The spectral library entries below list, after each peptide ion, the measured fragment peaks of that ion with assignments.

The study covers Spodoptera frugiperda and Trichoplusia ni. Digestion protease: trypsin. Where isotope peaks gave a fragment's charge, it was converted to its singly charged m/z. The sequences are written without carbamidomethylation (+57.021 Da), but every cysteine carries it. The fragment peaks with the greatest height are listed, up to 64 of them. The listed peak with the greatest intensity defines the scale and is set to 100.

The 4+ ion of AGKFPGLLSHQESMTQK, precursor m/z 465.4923
• 120.081 9 <b(3)-H2O^2>
• 129.103 48 <y(1)-H2O>
• 130.087 8 <y(1)-NH3>
• 147.113 17 <y(1)>
• 155.082 7 <internal PG>
• 186.124 23 <internal GK>
• 187.145 5
• 225.099 21 <internal SH>
• 230.114 5 <internal TQ>
• 231.149 7
• 237.147 9
• 240.133 5 <b(3)-NH3>
• 257.161 18 <b(3)>
• 258.142 14 <y(2)-NH3>
• 268.166 11 <internal PGL>
• 275.172 11 <y(2)>
• 302.152 5 <internal FPG>
• 315.182 14
• 320.172 6 <internal LSH-H2O>
• 323.171 9
• 333.193 22 <internal GKF>
• 338.184 10 <internal LSH>
• 353.157 6 <internal SHQ>
• 366.176 7
• 376.221 20 <y(3)>
• 386.219 9 <b(4)-H2O>
• 404.230 54 <b(4)>
• 411.236 11
• 415.232 6 <internal FPGL>
• 461.252 6
• 482.200 6 <internal SHQE>
• 487.267 5
• 507.260 6 <y(4)>
• 515.262 6
• 524.320 6
• 530.310 14 <a(6)>
• 540.294 11 <b(6)-H2O>
• 558.304 63 <b(6)>
• 643.394 24 <a(7)>
• 643.399 5
• 671.392 27 <b(7)>
• 705.320 7 <y(6)-H2O>
• 717.418 5
• 723.335 28 <y(6)>
• 733.399 5
• 783.313 5
• 833.384 6 <y(7)-H2O>
• 834.369 26 <y(7)-NH3>
• 851.395 52 <y(7)>
• 862.446 5
• 953.417 6
• 988.452 75 <y(8)>
• 1058.466 20 <y(9)-NH3>
• 1075.485 100 <y(9)>
• 1153.537 5
• 1170.556 14 <y(10)-H2O>
• 1181.564 5
• 1188.570 95 <y(10)>
• 1301.654 18 <y(11)>
• 1358.676 27 <y(12)>
• 1437.715 18 <y(13)-H2O>
• 1455.729 89 <y(13)>
• 1584.783 8 <b(15)>
• 1602.802 27 <y(14)>
Estimated probability: 0.99

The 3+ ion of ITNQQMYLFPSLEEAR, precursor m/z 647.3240
• 120.074 1
• 120.081 23 <Imm-F>
• 136.076 10 <Imm-Y>
• 137.717 1
• 159.092 2
• 169.872 2
• 175.119 7 <y(1)>
• 185.093 2 <internal PS>
• 215.140 2 <b(2)>
• 243.135 2 <internal LE>
• 246.157 2 <y(2)>
• 387.137 2
• 402.222 2
• 504.247 3 <y(4)>
• 583.322 12
• 585.304 3 <b(5)>
• 617.330 7 <y(5)>
• 700.403 3
• 704.360 16 <y(6)>
• 716.347 9 <b(6)>
• 769.952 2
• 801.410 100 <y(7)>
• 862.387 7 <b(7)-NH3>
• 879.396 3 <b(7)>
• 948.491 11 <y(8)>
Estimated probability: 0.99

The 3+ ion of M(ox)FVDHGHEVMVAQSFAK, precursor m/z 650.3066
• 120.081 20 <Imm-F>
• 129.102 20 <y(1)-H2O>
• 130.086 6 <y(1)-NH3>
• 147.113 21 <y(1)>
• 203.119 26
• 218.150 16 <y(2)>
• 221.084 6
• 239.095 7
• 244.166 6
• 267.117 52 <a(2)>
• 295.111 16 <b(2)>
• 310.139 8
• 330.181 7 <b(3)-CH4SO>
• 341.016 6
• 355.070 15
• 359.028 29
• 365.220 18 <y(3)>
• 374.678 16
• 388.678 9
• 394.180 19 <b(3)>
• 406.680 24
• 429.090 30
• 444.196 11
• 452.252 24 <y(4)>
• 461.203 6
• 471.200 20
• 488.734 16
• 489.229 6
• 534.730 47 <b(9)^2>
• 535.239 29
• 553.298 24
• 580.308 19 <y(5)>
• 600.255 16 <b(10)^2>
• 652.349 25
• 675.293 14
• 685.815 6
• 750.415 74 <y(7)>
• 840.349 32 <b(7)>
• 858.475 7
• 877.381 15
• 881.460 94 <y(8)>
• 901.439 15 <y(16)^2>
• 905.387 56 <b(8)-CH4SO>
• 905.396 16
• 906.412 7
• 906.936 6
• 928.529 24
• 969.388 100 <b(8)>
• 969.397 7
• 976.446 7
• 980.521 49 <y(9)>
• 1004.462 32 <b(9)-CH4SO>
• 1004.474 6
• 1040.465 21
• 1109.572 30 <y(10)>
• 1135.512 12
• 1246.615 6 <y(11)>
• 1298.593 42
• 1300.683 76
• 1303.633 6 <y(12)>
• 1440.697 29 <y(13)>
• 1555.739 14 <y(14)>
• 1654.805 41 <y(15)>
• 1884.910 37
Estimated probability: 0.99

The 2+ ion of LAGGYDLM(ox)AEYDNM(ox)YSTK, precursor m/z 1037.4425
• 136.076 33 <Imm-Y>
• 147.113 11 <y(1)>
• 157.133 11 <a(2)>
• 185.129 18 <b(2)>
• 193.097 8
• 242.151 9 <b(3)>
• 248.162 8 <y(2)>
• 261.126 6 <internal LM(ox)>
• 261.282 5
• 278.114 20 <internal GGY>
• 279.097 17 <internal YD>
• 299.172 23 <b(4)>
• 303.169 7
• 321.157 22
• 332.162 6 <internal LM(ox)A>
• 335.192 40 <y(3)>
• 336.121 11 <internal GYD>
• 376.155 8 <internal DLM(ox)>
• 392.181 6 <internal YDL>
• 393.140 50 <internal YDN>
• 419.157 6
• 434.241 18
• 447.189 6 <internal DLM(ox)A>
• 464.179 26
• 488.205 6
• 498.257 32 <y(4)>
• 531.260 22
• 532.245 8
• 540.165 7
• 559.249 21 <b(6)-H2O>
• 577.262 24 <b(6)>
• 581.294 10 <y(5)-CH4SO>
• 645.297 9 <y(5)>
• 676.253 6
• 695.334 20 <y(6)-CH4SO>
• 724.302 8
• 759.336 55 <y(6)>
• 806.285 7
• 810.372 16
• 837.386 8 <b(8)>
• 874.360 27 <y(7)>
• 973.435 56 <y(8)-CH4SO>
• 1102.473 37 <y(9)-CH4SO>
• 1148.453 9 <y(9)-H2O>
• 1156.505 7
• 1166.482 44 <y(9)>
• 1167.465 8
• 1173.510 86 <y(10)-CH4SO>
• 1219.489 8 <y(10)-H2O>
• 1220.514 9
• 1237.507 100 <y(10)>
• 1256.558 49
• 1320.544 83 <y(11)-CH4SO>
• 1369.588 7
• 1384.559 33 <y(11)>
• 1385.545 9
• 1433.621 30 <y(12)-CH4SO>
• 1479.688 6
• 1484.630 10
• 1497.632 9 <y(12)>
• 1548.653 27 <y(13)-CH4SO>
• 1549.620 8
• 1612.645 8 <y(13)>
• 1883.291 7
Estimated probability: 0.99

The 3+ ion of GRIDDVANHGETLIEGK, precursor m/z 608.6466
• 129.102 37 <y(1)-H2O>
• 130.086 16 <y(1)-NH3>
• 143.045 7
• 147.113 22 <y(1)>
• 178.211 19
• 183.150 6
• 186.124 16 <y(2)-H2O>
• 187.086 6
• 197.102 6 <b(2)-NH3>
• 198.124 9
• 204.135 64 <y(2)>
• 239.095 6
• 274.120 38
• 284.103 6
• 302.114 6
• 315.166 31 <y(3)-H2O>
• 333.177 27 <y(3)>
• 357.161 9
• 385.154 9
• 425.176 5 <internal HGET>
• 438.270 6
• 446.263 5 <y(4)>
• 467.235 6
• 518.254 9 <b(10)^2>
• 536.284 8
• 549.292 7 <y(10)^2>
• 557.266 41 <b(5)>
• 574.253 7 <b(11)-NH3^2>
• 582.768 27 <b(11)^2>
• 602.645 7 <parent-H2O^3>
• 611.287 8
• 624.296 50 <b(12)-H2O^2>
• 634.311 26
• 656.336 19 <b(6)>
• 660.384 9 <y(6)>
• 667.334 8
• 667.828 17
• 672.818 8
• 673.341 19
• 675.847 18
• 676.359 8
• 688.311 22
• 727.371 31 <b(7)>
• 729.833 14
• 730.324 10
• 733.379 20
• 744.394 29
• 746.378 23 <b(14)^2>
• 761.819 15
• 813.434 5
• 832.443 23
• 841.417 100 <b(8)>
• 846.460 60 <y(8)>
• 861.454 5
• 881.432 8
• 950.482 14 <a(9)>
• 978.481 22 <b(9)>
• 983.514 44 <y(9)>
• 1063.502 11
• 1089.501 6
• 1265.591 86 <b(12)>
• 1360.663 62 <b(13)-H2O>
• 1378.669 80 <b(13)>
• 1620.802 32 <b(15)>
Estimated probability: 0.99